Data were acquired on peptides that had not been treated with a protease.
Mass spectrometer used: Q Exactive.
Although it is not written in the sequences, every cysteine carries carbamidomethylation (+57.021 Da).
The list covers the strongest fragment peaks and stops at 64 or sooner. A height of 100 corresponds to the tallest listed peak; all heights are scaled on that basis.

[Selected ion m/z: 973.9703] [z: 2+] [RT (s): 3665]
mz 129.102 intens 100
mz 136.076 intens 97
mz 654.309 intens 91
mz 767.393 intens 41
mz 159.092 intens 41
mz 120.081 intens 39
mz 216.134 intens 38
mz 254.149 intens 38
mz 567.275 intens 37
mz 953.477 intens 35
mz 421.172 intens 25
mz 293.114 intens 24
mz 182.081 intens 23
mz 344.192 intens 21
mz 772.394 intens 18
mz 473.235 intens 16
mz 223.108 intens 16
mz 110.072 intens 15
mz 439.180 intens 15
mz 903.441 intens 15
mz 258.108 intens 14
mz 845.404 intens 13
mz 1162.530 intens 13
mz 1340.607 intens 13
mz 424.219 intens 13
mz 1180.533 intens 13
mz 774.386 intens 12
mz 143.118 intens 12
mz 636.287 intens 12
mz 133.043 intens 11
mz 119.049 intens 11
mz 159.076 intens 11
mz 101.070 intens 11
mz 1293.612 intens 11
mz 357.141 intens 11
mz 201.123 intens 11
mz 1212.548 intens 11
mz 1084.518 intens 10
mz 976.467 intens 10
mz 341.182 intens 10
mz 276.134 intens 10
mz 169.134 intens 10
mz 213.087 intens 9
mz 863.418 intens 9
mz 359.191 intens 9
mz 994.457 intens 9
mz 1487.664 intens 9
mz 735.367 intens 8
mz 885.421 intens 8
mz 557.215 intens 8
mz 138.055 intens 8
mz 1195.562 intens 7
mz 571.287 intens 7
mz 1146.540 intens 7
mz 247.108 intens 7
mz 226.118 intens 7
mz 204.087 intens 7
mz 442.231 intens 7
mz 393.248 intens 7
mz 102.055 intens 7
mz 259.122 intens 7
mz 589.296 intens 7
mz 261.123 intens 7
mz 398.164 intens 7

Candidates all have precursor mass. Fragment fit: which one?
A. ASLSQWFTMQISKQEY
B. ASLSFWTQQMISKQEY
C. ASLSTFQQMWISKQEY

C

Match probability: 99%
Labelled peaks: immonium Q = 101.070 | immonium E = 102.055 | immonium F = 120.081 | immonium Y = 136.076 | b2 = 159.076 | immonium W = 159.092 | y1 = 182.081 | internal-SL = 201.123 | internal-SK = 216.134 | b3-18 = 254.149 | internal-QE = 258.108 | internal-FQ = 276.134 | y2-18 = 293.114 | b4-18 = 341.182 | internal-SKQ = 344.192 | b4 = 359.191 | y3-18 = 421.172 | y3 = 439.180 | b5-18 = 442.231 | internal-SKQE = 473.235 | y4 = 567.275 | b6-18 = 589.296 | y5-18 = 636.287 | y5 = 654.309 | b7 = 735.367 | y6 = 767.393 | b8-18 = 845.404 | b8 = 863.418 | y7 = 953.477 | b9-18 = 976.467 | b9 = 994.457 | y8 = 1084.518 | b10-18 = 1162.530 | b10 = 1180.533 | y9-17 = 1195.562 | y9 = 1212.548 | b11 = 1293.612 | y10 = 1340.607